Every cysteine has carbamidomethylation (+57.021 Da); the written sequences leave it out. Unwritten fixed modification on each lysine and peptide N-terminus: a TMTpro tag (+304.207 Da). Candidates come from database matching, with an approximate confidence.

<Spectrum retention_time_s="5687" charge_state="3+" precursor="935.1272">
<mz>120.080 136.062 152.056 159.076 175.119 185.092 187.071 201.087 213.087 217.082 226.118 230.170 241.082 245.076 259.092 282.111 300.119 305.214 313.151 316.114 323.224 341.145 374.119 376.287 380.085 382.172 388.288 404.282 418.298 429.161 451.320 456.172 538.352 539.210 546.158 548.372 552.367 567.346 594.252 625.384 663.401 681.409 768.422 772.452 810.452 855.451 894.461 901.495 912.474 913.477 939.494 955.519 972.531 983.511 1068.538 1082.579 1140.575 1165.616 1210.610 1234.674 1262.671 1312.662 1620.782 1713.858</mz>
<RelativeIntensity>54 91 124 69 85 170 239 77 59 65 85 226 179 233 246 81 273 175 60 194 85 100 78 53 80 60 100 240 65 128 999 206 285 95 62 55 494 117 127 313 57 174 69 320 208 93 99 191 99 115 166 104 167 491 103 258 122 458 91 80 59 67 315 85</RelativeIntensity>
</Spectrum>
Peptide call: VYNSSGAVT(ph)PQDDLAEFSSK
Certainty: 99%
Formula: C107[13C]14H190N25[15N]4O44P
Precursor mass error: -0.4 ppm
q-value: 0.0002
Taxon: Mus musculus
Residues whose order the peaks leave open: N3-S4, T9-L14
Peak annotations: 451.320 y1 | 538.352 y2 | 625.384 y3 | 772.452 y4 | 901.495 y5 | 972.531 y6 | 404.282 b1 | 567.346 b2 | 768.422 b4 | 855.451 b5 | 912.474 b6 | 983.511 b7 | 1082.579 b8 | 894.461 b6-18 | 1165.616 b9-98 | 1262.671 b10-98 | 1620.782 b13-98 | 376.287 a1 | 955.519 a7 | 201.087 internal AE | 226.118 internal PQ | 341.145 internal PQD | 456.172 internal PQDD | 120.080 Imm-F | 305.214 cleaved tag | 913.477 b6 isotope

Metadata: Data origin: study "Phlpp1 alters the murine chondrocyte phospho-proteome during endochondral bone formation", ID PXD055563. The sample is from Mus musculus. Sample conditions: material: chondrocytes; extract: phosphopeptide enriched (Fe-NTA); fraction: 06. Peptides were produced with trypsin as the protease. Note that the instrument was Orbitrap Fusion Lumos.